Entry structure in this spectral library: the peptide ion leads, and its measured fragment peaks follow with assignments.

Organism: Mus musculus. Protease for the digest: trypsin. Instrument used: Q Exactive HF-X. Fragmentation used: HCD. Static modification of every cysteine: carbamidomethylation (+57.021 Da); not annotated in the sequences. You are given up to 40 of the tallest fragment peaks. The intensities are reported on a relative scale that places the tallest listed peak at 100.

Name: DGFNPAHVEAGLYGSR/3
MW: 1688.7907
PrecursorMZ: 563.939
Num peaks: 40
101.072 6
110.072 12 H immonium
120.081 45 F immonium
127.087 15
129.103 29
130.065 14
132.081 6
136.076 8 Y immonium
147.113 8
155.082 16
159.092 100
175.120 6 y1
187.087 11
262.119 6
276.156 6
285.087 8
302.114 7 b3-H2O
319.173 6 y3
364.727 11
459.205 10
461.236 23
482.235 10 y4
532.274 26
544.778 9 y10^2
618.341 6
628.824 16 y12^2
633.321 35
652.342 6 y6
656.410 14
657.372 22
685.847 6 y13^2
723.380 7 y7
730.338 12
738.424 7
748.348 58
756.442 50
852.422 10 y8
916.419 6
934.429 19
951.490 9 y9
ID confidence: near certain, 99%

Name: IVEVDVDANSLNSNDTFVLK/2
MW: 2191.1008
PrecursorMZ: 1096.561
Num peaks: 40
129.103 12 y1-H2O
147.113 24 y1
185.165 58 a2
201.124 11 int(SL)
213.160 83 b2
215.104 10 int(VD)
229.119 19 int(VE)
260.197 40 y2
303.942 13
326.135 21 int(EVD-H2O)
328.188 17 int(VEV)
342.203 100 b3
344.146 27 int(EVD)
359.265 24 y3
413.279 12 a4
425.202 11
427.256 11
441.272 20 b4
443.214 32 int(VEVD)
506.334 15 y4
538.287 12 b5-H2O
540.253 11
542.283 20
556.298 62 b5
607.384 23 y5
655.366 16 b6
742.362 11
770.396 15 b7
836.452 14 y7
923.484 28 y8
1037.528 54 y9
1150.611 28 y10
1237.645 38 y11
1334.672 10 y12-NH3
1351.688 43 y12
1422.726 28 y13
1520.736 13 y14-NH3
1537.753 52 y14
1636.810 14 y15
1751.857 15 y16
ID confidence: near certain, 99%

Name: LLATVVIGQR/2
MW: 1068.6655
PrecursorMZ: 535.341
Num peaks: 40
101.072 16 Q immonium
102.056 20
110.072 64
120.081 16
129.103 100
130.065 40
130.087 40
136.076 20
147.113 56
159.092 64
199.181 52 a2
227.176 37 b2
240.135 10
258.145 24
260.197 23
274.119 12
276.156 15
360.200 12 y3
371.670 12
377.155 12
385.167 12
385.669 18
462.235 19
473.286 18 y4
529.249 10
559.353 11
560.353 11
572.353 38 y5
632.266 12
648.314 11
649.319 15
671.425 18 y6
680.323 10
688.393 11
689.394 16
737.837 20
762.403 14
772.469 25 y7
833.438 12
843.506 67 y8
ID confidence: near certain, 99%

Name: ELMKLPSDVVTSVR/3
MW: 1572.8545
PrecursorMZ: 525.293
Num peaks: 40
104.053 8 M immonium
120.081 7
129.103 25
133.043 7
136.076 19
175.119 17 y1
197.129 8
199.181 29
215.140 19 a2
227.176 9
243.135 6 b2
260.143 9 int(MK)
300.119 6 int(PSD)
303.935 6
307.187 12
361.219 21 y3
373.228 7 int(LMK)
411.704 6
412.205 11
462.267 100 y4
490.262 7
491.266 7
517.278 22
541.299 7
561.336 64 y5
579.332 6
597.343 22 b5-H2O
613.368 27
615.354 6 b5
660.394 11
661.371 15
776.432 15
821.405 7
822.401 23
823.402 46
896.455 24 b8-H2O
914.464 10 b8
936.487 6
959.515 13 y9
995.524 9 b9-H2O
ID confidence: near certain, 99%